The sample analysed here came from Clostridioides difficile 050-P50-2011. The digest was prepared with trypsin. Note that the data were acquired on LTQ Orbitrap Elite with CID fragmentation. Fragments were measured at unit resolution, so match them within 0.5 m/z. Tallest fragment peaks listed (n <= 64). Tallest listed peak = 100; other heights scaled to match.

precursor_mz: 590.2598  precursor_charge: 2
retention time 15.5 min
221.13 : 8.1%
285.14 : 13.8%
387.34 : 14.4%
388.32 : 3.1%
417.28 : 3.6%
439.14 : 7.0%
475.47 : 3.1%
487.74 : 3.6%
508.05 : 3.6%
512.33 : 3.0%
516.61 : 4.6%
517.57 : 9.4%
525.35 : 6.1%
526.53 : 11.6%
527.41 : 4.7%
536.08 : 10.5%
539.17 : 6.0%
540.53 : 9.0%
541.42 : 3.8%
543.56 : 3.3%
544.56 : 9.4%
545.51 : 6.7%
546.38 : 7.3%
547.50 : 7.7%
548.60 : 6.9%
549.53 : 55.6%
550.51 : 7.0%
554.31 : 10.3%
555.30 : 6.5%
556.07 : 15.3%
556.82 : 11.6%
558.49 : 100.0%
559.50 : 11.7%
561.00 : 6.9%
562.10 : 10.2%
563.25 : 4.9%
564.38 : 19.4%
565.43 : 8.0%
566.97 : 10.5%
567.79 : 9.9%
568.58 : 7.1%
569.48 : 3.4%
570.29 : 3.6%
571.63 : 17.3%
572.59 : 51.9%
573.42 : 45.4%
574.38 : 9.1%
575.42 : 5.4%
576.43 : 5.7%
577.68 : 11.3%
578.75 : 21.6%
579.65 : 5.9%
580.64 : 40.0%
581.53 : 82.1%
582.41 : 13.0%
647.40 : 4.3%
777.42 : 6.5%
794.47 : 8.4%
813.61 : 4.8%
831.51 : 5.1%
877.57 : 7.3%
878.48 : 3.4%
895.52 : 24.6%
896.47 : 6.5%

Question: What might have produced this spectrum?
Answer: M[Oxidation]HTM[Oxidation]TEIER - 99%

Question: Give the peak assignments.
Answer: 285.14 -> b2, 417.28 -> y3, 546.38 -> y4, 581.53 -> parent-H2O 2+, 647.40 -> y5, 777.42 -> y6-NH3, 794.47 -> y6, 895.52 -> y7, 896.47 -> y7 M+1

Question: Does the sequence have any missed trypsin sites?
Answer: Zero missed sites.

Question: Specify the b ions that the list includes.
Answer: b2.

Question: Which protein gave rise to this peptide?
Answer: Leucine--tRNA ligase (leuS, Q182K8), residues 288 to 296.

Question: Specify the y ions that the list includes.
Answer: y3, y4, y5, y6 and y7.